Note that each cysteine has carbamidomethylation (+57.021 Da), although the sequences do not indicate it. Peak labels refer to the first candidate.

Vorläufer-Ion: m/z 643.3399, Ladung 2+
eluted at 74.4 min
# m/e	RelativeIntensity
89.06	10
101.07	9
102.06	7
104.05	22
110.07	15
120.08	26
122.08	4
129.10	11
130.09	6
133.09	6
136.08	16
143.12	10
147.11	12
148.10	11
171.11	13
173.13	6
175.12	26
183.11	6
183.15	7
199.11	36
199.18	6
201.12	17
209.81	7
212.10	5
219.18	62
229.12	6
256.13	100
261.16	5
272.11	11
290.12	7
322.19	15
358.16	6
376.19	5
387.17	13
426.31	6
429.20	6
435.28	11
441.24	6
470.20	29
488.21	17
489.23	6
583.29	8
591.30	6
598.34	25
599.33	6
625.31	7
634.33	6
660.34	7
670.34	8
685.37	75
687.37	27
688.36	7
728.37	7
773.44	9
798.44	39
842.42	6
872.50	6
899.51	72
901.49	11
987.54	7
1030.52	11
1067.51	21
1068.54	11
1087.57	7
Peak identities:
* 175.12 = y1
* 322.19 = y2
* 435.28 = y3
* 598.34 = y4
* 685.37 = y5
* 798.44 = y6
* 899.51 = y7
* 1087.57 = y9
* 199.11 = b2
* 256.13 = b3
* 387.17 = b4
* 488.21 = b5
* 470.20 = b5-H2O
* 583.29 = b6-H2O
* 171.11 = a2
* 634.33 = prec-H2O^2
* 173.13 = int. LS-CO
* 183.11 = int. LS-H2O
* 201.12 = int. LS
* 261.16 = int. LF
* 104.05 = immonium M
* 120.08 = immonium F
* 136.08 = immonium Y
Proposed peptide: (+27.99)-GLGMTLSYLFR, fairly confident
Chemical formula: C59H92N14O16S; Calculated monoisotopic mass: 1284.6536 Da; Precursor mass error: +9.0 ppm; Bonds covered: 9 of 10; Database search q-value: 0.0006; From protein: NADH dehydrogenase [ubiquinone] iron-sulfur protein 8, mitochondrial (NDUFS8, O00217); Residues: 67-77

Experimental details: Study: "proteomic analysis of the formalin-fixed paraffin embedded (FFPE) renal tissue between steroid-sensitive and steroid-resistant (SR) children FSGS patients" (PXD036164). Species sampled: Homo sapiens. Experimental condition: material: kidney biopsy, formalin-fixed paraffin-embedded; clinical group: focal segmental glomerulosclerosis (children). enzyme=trypsin. Spectra were recorded on Q Exactive HF using HCD fragmentation.